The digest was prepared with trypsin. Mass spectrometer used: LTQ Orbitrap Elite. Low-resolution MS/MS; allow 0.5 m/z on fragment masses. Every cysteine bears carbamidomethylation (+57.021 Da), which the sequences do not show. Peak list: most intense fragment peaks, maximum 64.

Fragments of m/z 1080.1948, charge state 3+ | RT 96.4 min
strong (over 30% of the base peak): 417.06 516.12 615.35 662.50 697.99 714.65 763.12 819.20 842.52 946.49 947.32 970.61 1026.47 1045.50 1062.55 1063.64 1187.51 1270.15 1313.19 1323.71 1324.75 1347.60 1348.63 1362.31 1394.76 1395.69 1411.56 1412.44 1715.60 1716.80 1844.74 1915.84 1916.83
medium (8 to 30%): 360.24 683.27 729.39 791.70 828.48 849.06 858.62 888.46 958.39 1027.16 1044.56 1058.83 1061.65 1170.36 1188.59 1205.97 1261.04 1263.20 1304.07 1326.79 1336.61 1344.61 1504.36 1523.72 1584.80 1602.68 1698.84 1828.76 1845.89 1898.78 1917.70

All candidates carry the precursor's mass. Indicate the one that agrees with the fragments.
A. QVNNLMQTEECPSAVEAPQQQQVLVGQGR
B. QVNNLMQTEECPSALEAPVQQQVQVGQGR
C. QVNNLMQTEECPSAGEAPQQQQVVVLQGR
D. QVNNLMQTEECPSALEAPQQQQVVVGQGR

The answer is D.

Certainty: 0.99
Explained peaks: y3 at 360.24 | y4 at 417.06 | y5 at 516.12 | y6 at 615.35 | y12++ at 662.50 | b6-NH3 at 683.27 | y13++ at 697.99 | y15++ at 819.20 | b7 at 828.48 | y8 at 842.52 | b15++ at 858.62 | y18++ at 946.49 | b17++ at 958.39 | y9 at 970.61 | y19++ at 1026.47 | b10 at 1187.51 | b10 M+1 at 1188.59 | y22++ at 1205.97 | y23-H2O++ at 1261.04 | b22++ at 1263.20 | y23++ at 1270.15 | b23-H2O++ or b23-NH3++ at 1304.07 | y12 at 1323.71 | y12 M+1 at 1324.75 | y24-H2O++ at 1326.79 | b11 at 1347.60 | b11 M+1 at 1348.63 | b24++ at 1362.31 | y13 at 1394.76 | y13 M+1 at 1395.69 | b25++ at 1411.56 | b27++ at 1504.36 | y14 or b28-H2O++ at 1523.72 | b14 at 1602.68 | b16 at 1844.74 | b16 M+1 at 1845.89 | b17-NH3 at 1898.78 | b17 at 1915.84 | b17 M+1 at 1916.83